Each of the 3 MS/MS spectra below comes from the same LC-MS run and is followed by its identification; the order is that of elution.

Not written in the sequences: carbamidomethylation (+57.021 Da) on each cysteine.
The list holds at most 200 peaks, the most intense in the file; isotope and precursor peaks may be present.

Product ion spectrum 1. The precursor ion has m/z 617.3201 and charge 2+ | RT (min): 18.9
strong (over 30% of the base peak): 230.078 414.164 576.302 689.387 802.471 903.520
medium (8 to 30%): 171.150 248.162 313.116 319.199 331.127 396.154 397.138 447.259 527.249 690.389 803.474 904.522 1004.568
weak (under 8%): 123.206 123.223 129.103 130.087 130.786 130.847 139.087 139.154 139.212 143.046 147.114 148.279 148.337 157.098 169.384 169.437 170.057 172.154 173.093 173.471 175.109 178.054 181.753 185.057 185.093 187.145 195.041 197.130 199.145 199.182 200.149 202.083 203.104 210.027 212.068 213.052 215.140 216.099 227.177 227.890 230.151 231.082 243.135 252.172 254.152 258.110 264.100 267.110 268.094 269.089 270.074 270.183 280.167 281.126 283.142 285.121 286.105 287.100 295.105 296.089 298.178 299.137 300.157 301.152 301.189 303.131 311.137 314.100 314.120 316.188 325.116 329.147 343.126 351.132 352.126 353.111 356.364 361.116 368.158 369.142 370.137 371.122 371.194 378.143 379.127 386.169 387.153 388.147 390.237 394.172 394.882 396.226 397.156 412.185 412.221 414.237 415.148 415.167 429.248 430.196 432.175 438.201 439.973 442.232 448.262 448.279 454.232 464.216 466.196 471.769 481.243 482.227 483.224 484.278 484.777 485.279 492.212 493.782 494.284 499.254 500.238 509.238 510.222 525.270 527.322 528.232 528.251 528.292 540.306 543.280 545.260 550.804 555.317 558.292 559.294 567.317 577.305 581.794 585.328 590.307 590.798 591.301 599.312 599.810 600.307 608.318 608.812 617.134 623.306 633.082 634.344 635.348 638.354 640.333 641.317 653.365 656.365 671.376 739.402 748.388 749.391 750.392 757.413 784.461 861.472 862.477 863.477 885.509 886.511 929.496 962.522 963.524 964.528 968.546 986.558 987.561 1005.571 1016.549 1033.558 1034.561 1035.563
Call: DNTTIIEGAATK - secure, 99%
Mods: none; Calculated monoisotopic mass: 1232.6248 Da; Cleavages seen: 10 of 11; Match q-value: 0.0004; Taxon: Kuenenia stuttgartiensis; Observed mass: 1232.626 Da
Annotation: y1-H2O = 129.103, y1-NH3 = 130.087, y1 = 147.114, internal-AT = 173.093, internal-TT-CO = 175.109, internal-TT-H2O = 185.093, internal-TI-CO = 187.145, internal-TI-H2O = 197.130, internal-II-CO = 199.182, a2 = 202.083, internal-TT = 203.104, b2-H2O = 212.068, b2-NH3 = 213.052, internal-TI = 215.140, internal-NT = 216.099, internal-II = 227.177, b2 = 230.078, y2-H2O = 230.151, b2 M+1 = 231.082, internal-IE = 243.135, y2 = 248.162, internal-EGA = 258.110, internal-TTI-H2O = 298.178, internal-IEG = 300.157, internal-GAAT = 301.152, y3-H2O = 301.189, a3 = 303.131, b3-H2O = 313.116, b3-NH3 = 314.100, b3-H2O M+1 = 314.120, internal-TTI = 316.188, y3 = 319.199, internal-EGAA = 329.147, b3 = 331.127, internal-IEGA = 371.194, y4 = 390.237, b4-H2O = 414.164, b4-NH3 = 415.148, b4-H2O M+1 = 415.167, y5-H2O = 429.248, b4 = 432.175, y5 = 447.259, y5 M+1 = 448.262, y10-H2O++ = 493.782, y10-H2O++ M+1 = 494.284, b5-H2O = 527.249, b5-NH3 = 528.232, b5-H2O M+1 = 528.251, b5 = 545.260, y11-H2O++ = 550.804, y6-H2O = 558.292, y6-H2O M+1 = 559.294, y6 = 576.302, y6 M+1 = 577.305, precursor-H2O++ = 608.318, precursor-NH3++ = 608.812, b6-H2O = 640.333, b6-NH3 = 641.317, y7-H2O = 671.376, y7 = 689.387, y7 M+1 = 690.389, y8-H2O = 784.461, y8 = 802.471, y8 M+1 = 803.474, y9-H2O = 885.509, y9-H2O M+1 = 886.511, y9 = 903.520, y9 M+1 = 904.522, y10-H2O = 986.558, y10-H2O M+1 = 987.561, y10 = 1004.568, y10 M+1 = 1005.571
Likely also present: VVATINGESITK, charge 2, m/z 616.35; its peaks: b2 = 199.145, b3 = 270.183, y4 = 448.279, y6 = 634.344, y7 = 748.388, y8 = 861.472, y9 = 962.522, y10 = 1033.558

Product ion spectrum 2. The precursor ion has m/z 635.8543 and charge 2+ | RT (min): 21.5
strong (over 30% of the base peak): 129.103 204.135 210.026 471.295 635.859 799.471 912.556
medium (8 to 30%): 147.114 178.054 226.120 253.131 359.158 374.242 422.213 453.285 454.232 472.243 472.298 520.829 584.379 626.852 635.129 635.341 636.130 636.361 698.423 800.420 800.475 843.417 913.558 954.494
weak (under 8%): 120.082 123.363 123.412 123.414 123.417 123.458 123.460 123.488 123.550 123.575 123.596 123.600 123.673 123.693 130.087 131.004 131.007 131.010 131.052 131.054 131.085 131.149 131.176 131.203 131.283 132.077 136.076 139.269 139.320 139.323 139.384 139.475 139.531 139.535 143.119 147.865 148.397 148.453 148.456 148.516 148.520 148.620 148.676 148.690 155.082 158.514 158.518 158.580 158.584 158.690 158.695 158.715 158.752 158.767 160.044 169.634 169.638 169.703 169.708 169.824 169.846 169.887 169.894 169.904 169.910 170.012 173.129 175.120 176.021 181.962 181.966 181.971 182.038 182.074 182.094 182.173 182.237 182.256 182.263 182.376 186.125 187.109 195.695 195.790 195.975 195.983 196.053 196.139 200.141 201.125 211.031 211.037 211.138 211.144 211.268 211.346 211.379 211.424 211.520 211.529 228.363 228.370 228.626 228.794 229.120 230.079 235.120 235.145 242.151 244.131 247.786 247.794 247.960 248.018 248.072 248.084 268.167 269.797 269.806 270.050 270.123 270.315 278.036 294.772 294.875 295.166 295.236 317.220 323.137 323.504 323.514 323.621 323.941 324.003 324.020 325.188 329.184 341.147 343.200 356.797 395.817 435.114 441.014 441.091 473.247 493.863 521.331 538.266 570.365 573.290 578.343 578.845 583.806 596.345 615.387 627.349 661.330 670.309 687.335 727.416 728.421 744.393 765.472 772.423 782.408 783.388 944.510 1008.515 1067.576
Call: DDKLTNIPGIGK - secure, 99%
Mods: none; Calculated monoisotopic mass: 1269.6929 Da; Cleavages seen: 11 of 11; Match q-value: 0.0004; Taxon: Kuenenia stuttgartiensis; Observed mass: 1269.694 Da
Annotation: y1-H2O = 129.103, y1-NH3 = 130.087, y1 = 147.114, internal-PG = 155.082, y2-H2O = 186.125, y2-NH3 = 187.109, y2 = 204.135, internal-IP = 211.144, internal-DK = 244.131, internal-IPG = 268.167, y3 = 317.220, internal-NIP = 325.188, internal-LTN = 329.184, b3-H2O = 341.147, b3 = 359.158, y4 = 374.242, b4-H2O = 454.232, y5 = 471.295, b4 = 472.243, y5 M+1 = 472.298, b4 M+1 = 473.247, y10++ = 520.829, y10++ M+1 = 521.331, b5 = 573.290, y11++ = 578.343, y11++ M+1 = 578.845, y6 = 584.379, precursor-H2O++ = 626.852, precursor-H2O++ M+1 = 627.349, precursor++ = 635.859, precursor++ M+1 = 636.361, b6-NH3 = 670.309, b6 = 687.335, y7 = 698.423, a7 = 772.423, b7-H2O = 782.408, b7-NH3 = 783.388, y8 = 799.471, b7 = 800.420, y8 M+1 = 800.475, y9 = 912.556, y9 M+1 = 913.558, b9 = 954.494, b10 = 1067.576

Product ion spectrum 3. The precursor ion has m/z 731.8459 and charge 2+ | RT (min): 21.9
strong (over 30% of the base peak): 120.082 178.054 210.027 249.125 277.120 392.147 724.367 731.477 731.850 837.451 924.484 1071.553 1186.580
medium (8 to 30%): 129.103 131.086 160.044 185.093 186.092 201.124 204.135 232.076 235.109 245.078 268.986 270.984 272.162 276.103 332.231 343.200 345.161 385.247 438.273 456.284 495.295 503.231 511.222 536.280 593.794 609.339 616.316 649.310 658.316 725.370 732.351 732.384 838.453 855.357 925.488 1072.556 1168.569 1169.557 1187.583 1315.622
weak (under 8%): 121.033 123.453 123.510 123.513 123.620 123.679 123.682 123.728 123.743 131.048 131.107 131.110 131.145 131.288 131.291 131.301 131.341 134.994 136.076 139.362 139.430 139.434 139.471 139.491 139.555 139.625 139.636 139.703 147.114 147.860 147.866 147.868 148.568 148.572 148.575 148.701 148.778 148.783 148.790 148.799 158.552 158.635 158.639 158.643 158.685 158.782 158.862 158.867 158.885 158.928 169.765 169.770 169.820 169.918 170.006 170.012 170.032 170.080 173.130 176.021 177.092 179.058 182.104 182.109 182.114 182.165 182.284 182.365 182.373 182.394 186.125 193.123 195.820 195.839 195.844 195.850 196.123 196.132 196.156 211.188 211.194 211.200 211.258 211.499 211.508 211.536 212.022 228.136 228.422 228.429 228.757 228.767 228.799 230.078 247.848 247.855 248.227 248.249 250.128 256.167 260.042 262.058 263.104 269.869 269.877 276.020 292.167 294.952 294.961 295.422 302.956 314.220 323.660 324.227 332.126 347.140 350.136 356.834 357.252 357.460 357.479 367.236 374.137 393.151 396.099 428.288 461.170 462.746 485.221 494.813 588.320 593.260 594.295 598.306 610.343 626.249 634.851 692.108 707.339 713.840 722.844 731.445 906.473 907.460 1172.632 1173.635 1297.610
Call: FEDFSLDNYKGK - secure, 99%
Mods: none; Calculated monoisotopic mass: 1461.6776 Da; Cleavages seen: 11 of 11; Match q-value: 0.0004; Observed mass: 1461.677 Da
Annotation: immonium F = 120.082, y1-H2O = 129.103, immonium Y = 136.076, y1 = 147.114, internal-SL-CO = 173.130, y2-H2O = 186.125, internal-SL = 201.124, y2 = 204.135, internal-DN = 230.078, internal-FS = 235.109, internal-ED = 245.078, a2 = 249.125, a2 M+1 = 250.128, internal-DF = 263.104, b2 = 277.120, internal-YK = 292.167, y3-H2O = 314.220, internal-DFS-H2O = 332.126, y3 = 332.231, internal-DFS = 350.136, b3-H2O = 374.137, b3 = 392.147, b3 M+1 = 393.151, y8++ = 462.746, y4 = 495.295, y9++ = 536.280, y10++ = 593.794, y10++ M+1 = 594.295, y5 = 609.339, y5 M+1 = 610.343, b5 = 626.249, y11-H2O++ = 649.310, y11++ = 658.316, y6-NH3 = 707.339, precursor-H2O++ = 722.844, y6 = 724.367, y6 M+1 = 725.370, precursor++ = 731.850, precursor++ M+1 = 732.351, y7 = 837.451, y7 M+1 = 838.453, y8-H2O = 906.473, y8-NH3 = 907.460, y8 = 924.484, y8 M+1 = 925.488, y9 = 1071.553, y9 M+1 = 1072.556, y10-H2O = 1168.569, y10-NH3 = 1169.557, y10 = 1186.580, y10 M+1 = 1187.583, y11-H2O = 1297.610, y11 = 1315.622

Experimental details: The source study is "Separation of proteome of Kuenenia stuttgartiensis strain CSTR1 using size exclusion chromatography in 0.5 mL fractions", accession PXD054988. The sample analysed here came from Candidatus Kuenenia stuttgartensis. The sample: run type: fraction series; strain: CSTR1; material: cell extract; extract: size exclusion fraction F18 (0.5 mL); fraction: F18. The digesting enzyme was trypsin. Note that the data were acquired on Orbitrap Fusion with HCD fragmentation.